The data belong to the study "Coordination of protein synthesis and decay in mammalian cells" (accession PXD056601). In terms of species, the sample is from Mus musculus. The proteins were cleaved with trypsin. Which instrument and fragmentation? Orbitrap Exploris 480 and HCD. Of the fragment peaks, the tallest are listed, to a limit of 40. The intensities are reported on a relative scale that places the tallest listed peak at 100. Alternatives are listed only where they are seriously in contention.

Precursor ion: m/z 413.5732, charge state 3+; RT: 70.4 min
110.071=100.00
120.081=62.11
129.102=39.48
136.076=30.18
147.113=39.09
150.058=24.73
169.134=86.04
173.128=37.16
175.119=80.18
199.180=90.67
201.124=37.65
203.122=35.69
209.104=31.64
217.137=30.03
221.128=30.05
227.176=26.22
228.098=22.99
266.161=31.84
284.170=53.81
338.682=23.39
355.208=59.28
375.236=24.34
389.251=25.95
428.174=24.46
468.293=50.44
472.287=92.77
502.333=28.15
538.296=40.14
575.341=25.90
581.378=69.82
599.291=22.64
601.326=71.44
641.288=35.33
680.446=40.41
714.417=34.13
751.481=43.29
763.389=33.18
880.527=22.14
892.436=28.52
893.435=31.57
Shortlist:
1. LSGTEAVLIAHK [confident]
Modified residues: none
Elemental formula: C55H95N15O17
Explained intensity: 36%
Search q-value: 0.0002
Protein: Kinetochore-associated protein 1 (Kntc1, Q8C3Y4)
Position in protein: 1744-1755
Organism: Mus musculus
Observed mass: 1237.698 Da
Peak annotations: immonium H (110.071); y1-H2O (129.102); y1 (147.113); a2 (173.128); b2 (201.124); y2-H2O (266.161); y2 (284.170); y3 (355.208); y4 (468.293); y5 (581.378); y6 (680.446); y7 (751.481); y8 (880.527)